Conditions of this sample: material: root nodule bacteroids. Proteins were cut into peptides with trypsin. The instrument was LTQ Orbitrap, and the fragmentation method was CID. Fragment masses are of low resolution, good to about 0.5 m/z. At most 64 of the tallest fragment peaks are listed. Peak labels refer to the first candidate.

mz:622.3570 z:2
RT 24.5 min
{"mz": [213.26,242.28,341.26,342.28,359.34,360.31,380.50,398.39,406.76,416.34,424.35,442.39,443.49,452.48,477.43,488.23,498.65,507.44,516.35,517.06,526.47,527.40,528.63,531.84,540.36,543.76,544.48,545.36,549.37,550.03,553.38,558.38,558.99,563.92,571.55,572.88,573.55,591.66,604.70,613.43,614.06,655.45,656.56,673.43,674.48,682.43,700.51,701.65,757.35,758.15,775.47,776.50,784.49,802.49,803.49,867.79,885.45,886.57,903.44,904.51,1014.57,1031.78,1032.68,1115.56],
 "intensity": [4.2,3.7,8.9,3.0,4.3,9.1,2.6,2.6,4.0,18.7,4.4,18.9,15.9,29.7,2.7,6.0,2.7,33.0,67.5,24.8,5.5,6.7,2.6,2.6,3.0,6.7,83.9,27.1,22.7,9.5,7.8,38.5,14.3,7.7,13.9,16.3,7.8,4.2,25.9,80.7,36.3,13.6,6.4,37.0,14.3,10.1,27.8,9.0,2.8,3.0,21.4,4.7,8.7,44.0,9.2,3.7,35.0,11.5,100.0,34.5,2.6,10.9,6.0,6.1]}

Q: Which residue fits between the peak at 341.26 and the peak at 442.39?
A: The gap is 101.13, which matches threonine (T), residue mass 101.05.

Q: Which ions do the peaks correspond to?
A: 360.31 (y3 +GRK); 544.48 (y5 +PS); 673.43 (y6 +E); 802.49 (y7 +E); 903.44 (y8 +T); 452.48 (y8++); 1031.78 (y9 +K); 516.35 (y9++); 572.88 (y10++ +L); 213.26 (b2 +VL); 341.26 (b3 +K); 442.39 (b4 +T); 571.55 (b5 +E); 700.51 (b6 +E); 549.37 (b10++); 526.47 (y5-H2O); 527.40 (y5-NH3); 655.45 (y6-H2O); 784.49 (y7-H2O); 1014.57 (y9-NH3); 563.92 (y10-H2O++); 424.35 (b4-H2O); 553.38 (b5-H2O); 682.43 (b6-H2O); 613.43 (parent-H2O++); 545.36 (y5 isotope); 656.56 (y6-H2O isotope); 674.48 (y6 isotope); 701.65 (b6 isotope); 803.49 (y7 isotope); 904.51 (y8 isotope); 1032.68 (y9 isotope)

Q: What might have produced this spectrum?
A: VLKTEEPSGRK
Posterior probability: 99%

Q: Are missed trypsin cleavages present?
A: 2 skipped, after K3 and R10.